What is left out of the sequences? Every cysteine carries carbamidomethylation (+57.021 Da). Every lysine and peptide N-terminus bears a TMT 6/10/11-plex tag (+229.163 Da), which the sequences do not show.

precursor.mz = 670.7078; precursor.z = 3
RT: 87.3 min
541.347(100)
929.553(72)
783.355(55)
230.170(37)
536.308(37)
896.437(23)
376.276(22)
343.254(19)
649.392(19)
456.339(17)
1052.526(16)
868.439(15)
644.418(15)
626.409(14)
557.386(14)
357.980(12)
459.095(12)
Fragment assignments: 230.17 [intact tag], 376.28 [y1], 536.31 [y2], 649.39 [y3], 783.36 [b5], 868.44 [a6], 896.44 [b6], 1052.53 [b8]
First choice: DMYSGLVGPLVICK 0.90
Chemical formula: C85[13C]8H154N18[15N]2O24S2
Calculated mass: 2009.1095 Da
Precursor error: -4.0 ppm
Cleavages seen: 6 of 13
Observed mass: 2009.102 Da
Order not fixed by the main ion series: D1-G5, V7-G8, P9-V11

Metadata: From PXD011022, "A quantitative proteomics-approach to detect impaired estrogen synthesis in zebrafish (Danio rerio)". In terms of species, the sample is from Danio rerio. The sample: material: testis; time: 21 days exposure. The protein sample was treated with trypsin for digestion. The instrument in this experiment was Q Exactive.